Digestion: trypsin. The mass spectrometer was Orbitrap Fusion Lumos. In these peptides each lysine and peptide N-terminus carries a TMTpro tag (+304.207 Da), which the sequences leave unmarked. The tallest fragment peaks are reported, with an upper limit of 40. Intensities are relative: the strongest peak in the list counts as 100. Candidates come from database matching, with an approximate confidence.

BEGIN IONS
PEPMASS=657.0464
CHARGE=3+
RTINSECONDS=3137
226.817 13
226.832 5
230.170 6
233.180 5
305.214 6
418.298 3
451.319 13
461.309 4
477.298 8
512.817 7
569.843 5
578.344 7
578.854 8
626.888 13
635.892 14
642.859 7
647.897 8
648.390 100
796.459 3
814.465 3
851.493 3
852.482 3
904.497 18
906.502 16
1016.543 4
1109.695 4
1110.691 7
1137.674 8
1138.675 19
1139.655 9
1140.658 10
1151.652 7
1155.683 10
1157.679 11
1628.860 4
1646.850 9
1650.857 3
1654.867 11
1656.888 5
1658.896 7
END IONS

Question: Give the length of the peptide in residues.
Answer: The peptide is 9 residues long.

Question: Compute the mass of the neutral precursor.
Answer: Using (m/z − 1.00728) × 3, the mass is 1968.117 Da.

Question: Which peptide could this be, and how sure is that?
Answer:
- TKDAMEAYK	0.99

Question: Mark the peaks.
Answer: 305.21 [cleaved tag], 451.32 [y1], 477.30 [b3(2+)], 512.82 [b4(2+)], 578.34 [b5(2+)], 642.86 [b6(2+)], 796.46 [y4-H2O], 814.47 [y4], 1016.54 [y6], 1137.67 [b5-H2O], 1155.68 [b5]